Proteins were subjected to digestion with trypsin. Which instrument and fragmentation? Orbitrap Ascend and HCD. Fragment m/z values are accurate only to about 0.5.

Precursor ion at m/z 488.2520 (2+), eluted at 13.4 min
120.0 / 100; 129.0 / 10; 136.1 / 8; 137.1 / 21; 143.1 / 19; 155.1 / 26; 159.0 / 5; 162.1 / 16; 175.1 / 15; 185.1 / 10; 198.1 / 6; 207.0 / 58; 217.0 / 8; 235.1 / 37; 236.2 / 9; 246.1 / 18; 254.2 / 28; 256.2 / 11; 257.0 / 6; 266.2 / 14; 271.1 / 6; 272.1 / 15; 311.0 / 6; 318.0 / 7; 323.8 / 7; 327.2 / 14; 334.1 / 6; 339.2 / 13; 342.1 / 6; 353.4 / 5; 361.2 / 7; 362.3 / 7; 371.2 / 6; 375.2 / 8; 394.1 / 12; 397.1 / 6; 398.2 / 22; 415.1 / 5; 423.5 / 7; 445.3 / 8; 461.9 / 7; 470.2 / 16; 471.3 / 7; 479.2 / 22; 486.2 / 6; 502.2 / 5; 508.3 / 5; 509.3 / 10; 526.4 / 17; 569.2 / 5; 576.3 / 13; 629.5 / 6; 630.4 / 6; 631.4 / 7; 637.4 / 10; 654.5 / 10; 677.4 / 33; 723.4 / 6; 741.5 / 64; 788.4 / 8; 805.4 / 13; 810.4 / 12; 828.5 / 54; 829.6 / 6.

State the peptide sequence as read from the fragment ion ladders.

For the precursor at m/z 488.2520 in charge state 2+, the neutral mass is 974.489 Da.

Start at 19.018 (water plus a proton) and follow the y series from the C-terminus:
y(n) 155.1: +136.1 = a gap of unknown composition
y(n) 256.2: +101.1 = T
y(n) 327.2: +71.0 = A
y(n) 398.2: +71.0 = A
y(n) 526.4: +128.2 = K/Q
y(n) 654.5: +128.1 = K/Q
y(n) 741.5: +87.0 = S
y(n) 828.5: +87.0 = S
Step from the last y ion to MH+: 147.0 = F

Combined: FSS(K/Q)(K/Q)AAT[gap 136.1]. These steps give only the mass of each gap.

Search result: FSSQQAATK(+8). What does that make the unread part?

The gap of 136.1 is K(+8), calculated 136.109.
Calculated mass 974.491 Da; observed 974.489 Da.

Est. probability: 0.99
Peak annotations: 137.1: y1-H2O | 155.1: y1 | 207.0: a2 | 217.0: b2-H2O | 235.1: b2 | 256.2: y2 | 327.2: y3 | 371.2: y7++ | 398.2: y4 | 479.2: parent-H2O++ | 508.3: y5-H2O | 509.3: y5-NH3 | 526.4: y5 | 631.4: b6-H2O | 637.4: y6-NH3 | 654.5: y6 | 723.4: y7-H2O | 741.5: y7 | 810.4: y8-H2O | 828.5: y8 | 829.6: y8 13C